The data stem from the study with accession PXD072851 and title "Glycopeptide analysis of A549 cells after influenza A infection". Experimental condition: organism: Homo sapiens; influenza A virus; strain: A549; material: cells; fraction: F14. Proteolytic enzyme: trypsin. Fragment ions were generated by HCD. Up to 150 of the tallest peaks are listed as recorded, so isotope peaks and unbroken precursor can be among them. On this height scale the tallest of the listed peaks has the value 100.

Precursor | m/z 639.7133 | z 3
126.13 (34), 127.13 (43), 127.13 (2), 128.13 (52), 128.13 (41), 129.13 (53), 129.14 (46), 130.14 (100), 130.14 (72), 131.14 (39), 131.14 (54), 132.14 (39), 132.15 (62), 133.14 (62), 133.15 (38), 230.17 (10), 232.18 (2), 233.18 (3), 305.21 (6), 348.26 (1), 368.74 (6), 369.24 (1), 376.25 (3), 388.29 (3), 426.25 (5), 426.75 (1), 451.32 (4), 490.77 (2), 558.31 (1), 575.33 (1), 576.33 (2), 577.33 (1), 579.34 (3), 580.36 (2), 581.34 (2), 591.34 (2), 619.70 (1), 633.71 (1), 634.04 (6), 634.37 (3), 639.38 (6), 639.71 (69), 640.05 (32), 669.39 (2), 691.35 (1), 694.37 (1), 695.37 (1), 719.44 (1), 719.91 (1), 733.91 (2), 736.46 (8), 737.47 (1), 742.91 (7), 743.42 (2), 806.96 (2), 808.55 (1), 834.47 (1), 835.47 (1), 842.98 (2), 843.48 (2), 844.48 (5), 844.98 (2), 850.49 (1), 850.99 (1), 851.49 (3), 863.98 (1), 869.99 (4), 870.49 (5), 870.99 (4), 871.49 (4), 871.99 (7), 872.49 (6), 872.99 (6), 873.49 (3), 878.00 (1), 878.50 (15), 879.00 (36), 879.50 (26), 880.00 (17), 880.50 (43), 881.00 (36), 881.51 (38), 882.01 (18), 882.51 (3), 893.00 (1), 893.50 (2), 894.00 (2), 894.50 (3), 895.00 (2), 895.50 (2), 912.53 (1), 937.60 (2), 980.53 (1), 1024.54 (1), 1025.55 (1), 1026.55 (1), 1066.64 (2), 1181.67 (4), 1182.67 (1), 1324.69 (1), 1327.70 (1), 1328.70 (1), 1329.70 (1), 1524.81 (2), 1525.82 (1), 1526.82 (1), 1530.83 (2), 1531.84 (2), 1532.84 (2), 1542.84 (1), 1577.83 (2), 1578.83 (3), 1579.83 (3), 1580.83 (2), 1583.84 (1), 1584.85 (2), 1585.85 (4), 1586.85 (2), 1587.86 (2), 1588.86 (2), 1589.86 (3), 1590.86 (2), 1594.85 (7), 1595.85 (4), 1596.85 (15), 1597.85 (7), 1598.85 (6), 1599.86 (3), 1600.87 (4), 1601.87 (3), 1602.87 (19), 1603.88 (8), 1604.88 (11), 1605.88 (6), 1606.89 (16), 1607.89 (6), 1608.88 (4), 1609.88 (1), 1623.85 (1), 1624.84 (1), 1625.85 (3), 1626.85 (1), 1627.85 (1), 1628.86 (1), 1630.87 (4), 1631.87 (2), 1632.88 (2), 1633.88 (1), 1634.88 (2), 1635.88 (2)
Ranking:
1) [+304.2071]-AK[+304.2071]EEDREK[+304.2071] (confidence 99%)
Formula: C64[13C]21H144N16[15N]6O26; Calculated monoisotopic mass: 1916.1149 Da; Mass error: +1.7 ppm; Matched intensity: 63%; Bonds covered: 7 of 7; Protein match: Calpastatin (CAST, P20810); Position in protein: 462-469; Taxon: Homo sapiens; Measured neutral mass: 1916.118 Da; Order not shown by the fragments: none
Peak labels:
130.14 tag reporter
130.14 tag reporter
639.71 parent 3+
133.14 tag reporter
132.15 tag reporter
131.14 tag reporter
129.13 tag reporter
128.13 tag reporter
129.14 tag reporter
127.13 tag reporter
128.13 tag reporter
131.14 tag reporter
132.14 tag reporter
133.15 tag reporter
126.13 tag reporter
640.05 parent 3+ isotope
736.46 y3
634.04 parent-NH3 3+
305.21 intact tag
368.74 y3 2+
426.25 y4 2+
1181.67 b5
451.32 y1
851.49 y4
634.37 parent-NH3 3+ isotope
376.25 b1
127.13 tag reporter
1066.64 b4
490.77 y5 2+
580.36 y2
937.60 b3
591.34 b5 2+
733.91 b7 2+
669.39 b6 2+
980.53 y5
633.71 parent-H2O 3+
719.44 y3-NH3
737.47 y3 isotope
808.55 b2
834.47 y4-NH3
835.47 y4-NH3 isotope
426.75 y4 2+ isotope
1182.67 b5 isotope
369.24 y3 2+ isotope
348.26 a1